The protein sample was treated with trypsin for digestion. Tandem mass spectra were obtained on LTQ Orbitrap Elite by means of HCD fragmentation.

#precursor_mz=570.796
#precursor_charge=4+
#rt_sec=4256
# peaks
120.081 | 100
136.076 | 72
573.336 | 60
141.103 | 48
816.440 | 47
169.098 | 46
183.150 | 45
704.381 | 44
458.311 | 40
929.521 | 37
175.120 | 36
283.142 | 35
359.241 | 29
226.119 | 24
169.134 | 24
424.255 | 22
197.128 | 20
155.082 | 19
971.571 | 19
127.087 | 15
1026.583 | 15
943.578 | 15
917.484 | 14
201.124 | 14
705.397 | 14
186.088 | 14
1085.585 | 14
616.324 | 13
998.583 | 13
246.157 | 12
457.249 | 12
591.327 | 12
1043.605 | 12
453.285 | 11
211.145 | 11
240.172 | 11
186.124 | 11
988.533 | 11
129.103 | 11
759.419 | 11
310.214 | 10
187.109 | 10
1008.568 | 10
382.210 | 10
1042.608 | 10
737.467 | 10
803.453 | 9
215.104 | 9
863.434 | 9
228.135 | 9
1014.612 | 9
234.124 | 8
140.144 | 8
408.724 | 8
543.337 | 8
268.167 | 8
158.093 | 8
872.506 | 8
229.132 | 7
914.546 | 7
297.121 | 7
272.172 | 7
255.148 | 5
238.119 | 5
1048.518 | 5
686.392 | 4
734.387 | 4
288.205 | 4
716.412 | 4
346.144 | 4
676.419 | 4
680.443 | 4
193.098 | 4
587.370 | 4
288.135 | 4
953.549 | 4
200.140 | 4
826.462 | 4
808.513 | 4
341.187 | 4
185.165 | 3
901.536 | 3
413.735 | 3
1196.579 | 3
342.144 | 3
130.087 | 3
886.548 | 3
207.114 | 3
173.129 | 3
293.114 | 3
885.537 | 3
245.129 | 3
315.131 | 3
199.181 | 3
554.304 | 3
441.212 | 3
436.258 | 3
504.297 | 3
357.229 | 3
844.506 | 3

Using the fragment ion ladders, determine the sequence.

The 4+ precursor ion, m/z 570.796, has neutral mass 2279.155 Da.

y ions: C-terminus first, starting mass water plus a proton (19.018):
y1 175.120: +156.102 = R
y2 246.157: +71.037 = A
y3 359.241: +113.084 = L/I
y4 458.311: +99.070 = V
y5 573.336: +115.025 = D
y6 704.381: +131.045 = M
y7 803.453: +99.072 = V
y8 917.484: +114.031 = N
y9 988.533: +71.049 = A
y10 1085.585: +97.052 = P
MH+ minus the last y ion: 1194.58 = an unread stretch

b ladder (N-terminus first), start = proton (1.007):
b2 197.128: +196.121 = a gap consistent with P + V
b3 310.214: +113.086 = L/I
b4 424.255: +114.041 = N
b6 734.387: +310.132 = a gap consistent with F + Y
b7 863.434: +129.047 = E
b9 1048.518: +185.084 = a gap consistent with A + N, or G + Q

b 1048.518 plus y 1085.585 differs from the neutral mass plus two protons by 147.07 = F

So far the sequence reads [196.121]LN[310.132]E[185.084]FPANVMDVLAR, with masses in place of the unread parts. L = Leu or Ile.

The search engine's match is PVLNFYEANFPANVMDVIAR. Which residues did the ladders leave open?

196.121 Da is PV, whose residues add up to 196.121.
310.132 Da is FY, whose residues add up to 310.132.
185.084 Da is AN, whose residues add up to 185.080.
Whole peptide: calculated 2279.141 Da, measured 2279.155.

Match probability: 99%
Identified fragments:
- 120.08: imm(F)
- 136.08: imm(Y)
- 573.34: y5
- 141.10: int(PA-CO)
- 169.10: int(PA)
- 704.38: y6
- 458.31: y4
- 175.12: y1
- 283.14: int(PAN)
- 359.24: y3
- 169.13: a2
- 424.26: b4
- 197.13: b2
- 917.48: y8
- 186.09: int(AN)
- 1085.59: y10
- 246.16: y2
- 988.53: y9
- 310.21: b3
- 187.11: int(DV-CO)
- 382.21: int(PANV)
- 803.45: y7
- 215.10: int(DV)
- 863.43: b7
- 228.14: int(LN)
- 158.09: y1-NH3
- 229.13: y2-NH3
- 297.12: int(EAN-H2O)
- 1048.52: b9
- 734.39: b6
- 346.14: int(VMD)
- 200.14: int(LN-CO)
- 293.11: int(YE)
- 245.13: int(FP)
- 315.13: int(EAN)
- 554.30: b5-NH3